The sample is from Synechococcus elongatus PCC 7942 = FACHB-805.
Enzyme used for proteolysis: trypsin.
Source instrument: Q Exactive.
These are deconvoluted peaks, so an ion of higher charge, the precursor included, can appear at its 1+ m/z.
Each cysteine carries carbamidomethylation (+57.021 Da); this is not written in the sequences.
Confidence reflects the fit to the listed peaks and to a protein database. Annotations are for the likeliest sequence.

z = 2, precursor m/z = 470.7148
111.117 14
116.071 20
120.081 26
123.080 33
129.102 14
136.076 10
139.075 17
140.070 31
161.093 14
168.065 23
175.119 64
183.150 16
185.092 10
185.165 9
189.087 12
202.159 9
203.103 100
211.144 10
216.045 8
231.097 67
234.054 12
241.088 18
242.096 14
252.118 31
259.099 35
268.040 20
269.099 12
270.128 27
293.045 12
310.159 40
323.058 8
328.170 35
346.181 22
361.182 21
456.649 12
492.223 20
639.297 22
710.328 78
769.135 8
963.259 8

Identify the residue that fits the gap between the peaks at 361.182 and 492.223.
The gap is 131.041, which matches methionine (M), residue mass 131.040.

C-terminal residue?
Residue: arginine (R).

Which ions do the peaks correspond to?
* 175.119 = y_1 +R
* 361.182 = y_3 +AD
* 492.223 = y_4 +M
* 639.297 = y_5 +F
* 710.328 = y_6 +A
* 231.097 = b_2 +TE
* 203.103 = a_2
* 120.081 = imm F

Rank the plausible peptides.
TEAFMADR
Probability: 99%

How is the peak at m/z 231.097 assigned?
What appears at m/z 231.097 is b_2, namely the first 2 residues (TE), charge 1+.

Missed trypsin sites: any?
It has none.

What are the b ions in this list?
b2.